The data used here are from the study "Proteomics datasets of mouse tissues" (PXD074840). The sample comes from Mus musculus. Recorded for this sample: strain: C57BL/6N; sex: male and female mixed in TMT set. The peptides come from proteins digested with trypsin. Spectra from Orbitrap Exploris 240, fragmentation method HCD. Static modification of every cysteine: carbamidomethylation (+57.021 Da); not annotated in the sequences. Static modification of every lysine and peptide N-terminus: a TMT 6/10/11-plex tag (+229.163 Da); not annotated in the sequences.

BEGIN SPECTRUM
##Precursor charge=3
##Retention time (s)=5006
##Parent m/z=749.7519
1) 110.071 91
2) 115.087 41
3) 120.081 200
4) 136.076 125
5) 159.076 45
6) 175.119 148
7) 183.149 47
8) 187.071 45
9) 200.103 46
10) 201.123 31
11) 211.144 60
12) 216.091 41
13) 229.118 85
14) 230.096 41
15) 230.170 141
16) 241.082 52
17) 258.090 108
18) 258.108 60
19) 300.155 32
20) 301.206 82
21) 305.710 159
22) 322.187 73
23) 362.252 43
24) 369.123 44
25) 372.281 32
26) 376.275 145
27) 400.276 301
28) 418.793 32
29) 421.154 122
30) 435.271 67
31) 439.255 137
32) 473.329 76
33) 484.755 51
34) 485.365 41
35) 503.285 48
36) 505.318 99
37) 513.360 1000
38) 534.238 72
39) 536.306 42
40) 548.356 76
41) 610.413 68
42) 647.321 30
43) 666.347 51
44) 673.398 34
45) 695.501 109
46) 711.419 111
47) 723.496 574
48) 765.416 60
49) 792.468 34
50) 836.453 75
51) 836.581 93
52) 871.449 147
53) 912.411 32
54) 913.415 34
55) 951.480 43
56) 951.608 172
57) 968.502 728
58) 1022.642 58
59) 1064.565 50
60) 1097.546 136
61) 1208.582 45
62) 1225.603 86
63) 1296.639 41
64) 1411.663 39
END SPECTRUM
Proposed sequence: AVLPLLDAQEPCYLLFR, firm, 99%
Modifications: only the fixed ones; Formula: C102[13C]4H168N23[15N]O27S; Share of listed intensity explained: 82%; Bond coverage: 16 of 16; Protein: Twinfilin-2 (Twf2, Q9Z0P5); Position in protein: 56-72; Taxon: Mus musculus; Order not fixed by the main ion series: none
Peak assignments:
* 175.119 = y1
* 322.187 = y2
* 435.271 = y3
* 548.356 = y4
* 711.419 = y5
* 871.449 = y6
* 968.502 = y7
* 484.755 = y7++
* 1097.546 = y8
* 1225.603 = y9
* 1296.639 = y10
* 1411.663 = y11
* 301.206 = b1
* 400.276 = b2
* 513.360 = b3
* 610.413 = b4
* 723.496 = b5
* 836.581 = b6
* 951.608 = b7
* 1022.642 = b8
* 951.480 = y7-NH3
* 1208.582 = y9-NH3
* 372.281 = a2
* 485.365 = a3
* 695.501 = a5
* 159.076 = int DA-CO
* 183.149 = int LP-CO
* 187.071 = int DA
* 200.103 = int AQ
* 201.123 = int LD-CO
* 211.144 = int LP
* 229.118 = int LD
* 230.096 = int PC-CO
* 258.090 = int PC
* 258.108 = int QE
* 300.155 = int LDA
* 421.154 = int PCY
* 439.255 = int PLLD
* 534.238 = int PCYL
* 647.321 = int PCYLL
* 120.081 = Imm-F
* 136.076 = Imm-Y
* 230.170 = whole tag